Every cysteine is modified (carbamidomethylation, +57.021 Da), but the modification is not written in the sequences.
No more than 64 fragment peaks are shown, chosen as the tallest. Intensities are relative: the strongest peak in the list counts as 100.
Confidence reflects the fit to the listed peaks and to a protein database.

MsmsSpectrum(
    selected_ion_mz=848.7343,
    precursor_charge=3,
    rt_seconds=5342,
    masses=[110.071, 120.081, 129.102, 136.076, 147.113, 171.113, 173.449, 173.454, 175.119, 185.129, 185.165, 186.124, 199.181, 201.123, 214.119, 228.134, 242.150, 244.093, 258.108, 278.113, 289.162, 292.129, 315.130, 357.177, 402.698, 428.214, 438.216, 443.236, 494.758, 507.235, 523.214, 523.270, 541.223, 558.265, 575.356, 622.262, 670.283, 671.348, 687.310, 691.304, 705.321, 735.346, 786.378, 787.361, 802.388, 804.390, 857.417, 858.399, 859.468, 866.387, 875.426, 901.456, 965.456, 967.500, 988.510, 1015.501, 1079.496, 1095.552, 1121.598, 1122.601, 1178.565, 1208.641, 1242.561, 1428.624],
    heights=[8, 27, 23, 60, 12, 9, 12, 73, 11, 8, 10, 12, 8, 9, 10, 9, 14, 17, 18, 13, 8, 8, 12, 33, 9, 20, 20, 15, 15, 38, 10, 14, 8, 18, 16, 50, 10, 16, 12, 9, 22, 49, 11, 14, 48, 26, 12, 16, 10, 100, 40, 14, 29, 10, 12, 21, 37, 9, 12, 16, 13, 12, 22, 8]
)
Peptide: QEVNSFVALGADAYNVMLDAM[+15.9949]NR, 0.99
Modifications: oxidation on M21
Elemental formula: C108H170N30O37S2
Calculated monoisotopic mass: 2543.1785 Da
Precursor mass error: +1.0 ppm
Share of listed intensity explained: 71%
Cleavages seen: 16 of 22
Protein: Amino acid ABC transporter, amino acid-binding protein LivJ/LivK-like (SMUL_0639, A0AA86AKH8)
Organism: Sulfurospirillum multivorans
Stretches of unproven order: Q1-E2, N4-F6, G10-A11, D12-A13, A20-M21
Assigned peaks:
| m/z | ion |
|---|---|
| 866.387 | y7+ |
| 136.076 | imm(Y) |
| 622.262 | y5+ |
| 735.346 | y6+ |
| 802.388 | y7-CH4SO+ |
| 875.426 | b8+ |
| 507.235 | y4+ |
| 1079.496 | y9+ |
| 357.177 | b3+ |
| 965.456 | y8+ |
| 120.081 | imm(F) |
| 804.390 | b7+ |
| 1242.561 | y10+ |
| 705.321 | b6+ |
| 1015.501 | y9-CH4SO+ |
| 558.265 | y5-CH4SO+ |
| 258.108 | b2+ |
| 244.093 | internal-GAD |
| 858.399 | b8-NH3+ |
| 671.348 | y6-CH4SO+ |
| 443.236 | y4-CH4SO+ |
| 901.456 | y8-CH4SO+ |
| 242.150 | internal-ALG |
| 787.361 | b7-NH3+ |
| 278.113 | internal-YN |
| 1178.565 | y10-CH4SO+ |
| 315.130 | internal-GADA |
| 857.417 | b8-H2O+ |
| 186.124 | internal-VN-CO |
| 687.310 | b6-H2O+ |
| 988.510 | b9+ |
| 175.119 | y1+ |
| 786.378 | b7-H2O+ |
| 214.119 | internal-VN |
| 171.113 | internal-VA |
| 541.223 | b5-NH3+ |
| 289.162 | y2+ |
| 1428.624 | y12+ |
| 185.129 | internal-AL |

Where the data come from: Species listed for the study: Sulfurospirillum multivorans and Sulfurospirillum cavolei NBRC 109482. Conditions of this sample: material: cells; extract: crude extract, short SDS gel cleanup. Protein digestion was performed with trypsin. Note that the data were acquired on Orbitrap Fusion with HCD fragmentation.